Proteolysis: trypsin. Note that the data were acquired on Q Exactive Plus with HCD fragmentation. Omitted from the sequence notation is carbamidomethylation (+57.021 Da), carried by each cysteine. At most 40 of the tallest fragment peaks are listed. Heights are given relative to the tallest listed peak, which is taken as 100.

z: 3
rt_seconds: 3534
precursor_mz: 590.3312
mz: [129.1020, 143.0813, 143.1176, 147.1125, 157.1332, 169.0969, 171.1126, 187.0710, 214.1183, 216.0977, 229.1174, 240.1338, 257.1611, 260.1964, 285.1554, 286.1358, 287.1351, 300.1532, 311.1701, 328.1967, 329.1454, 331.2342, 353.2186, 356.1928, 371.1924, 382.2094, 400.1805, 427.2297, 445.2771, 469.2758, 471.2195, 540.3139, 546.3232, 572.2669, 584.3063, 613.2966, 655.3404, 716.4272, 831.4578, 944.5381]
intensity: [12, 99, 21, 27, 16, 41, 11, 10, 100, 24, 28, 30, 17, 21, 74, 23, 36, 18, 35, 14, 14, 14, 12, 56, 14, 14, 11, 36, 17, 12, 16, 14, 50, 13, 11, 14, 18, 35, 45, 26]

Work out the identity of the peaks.
129.1020 y(1)-H2O; 143.0813 b(2); 143.1176 internal AV-CO; 147.1125 y(1); 171.1126 internal AV; 187.0710 internal DA; 214.1183 b(3); 216.0977 internal TN; 229.1174 internal LD; 257.1611 a(4); 260.1964 y(2); 285.1554 b(4); 287.1351 internal TNA; 300.1532 internal LDA; 328.1967 a(5); 331.2342 y(3); 356.1928 b(5); 427.2297 b(6); 445.2771 y(4); 546.3232 y(5)

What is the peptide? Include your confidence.
- AAAAAAVDAVLDAITNALK 98%

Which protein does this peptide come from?
Transcriptional regulator (LMG27198_08230, A0A9W6GS16, Methylocystis echinoides), residues 19 to 37.

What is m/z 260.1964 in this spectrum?
The annotation at m/z 260.1964 is y(2), which stands for the last 2 residues (LK), charge 1+.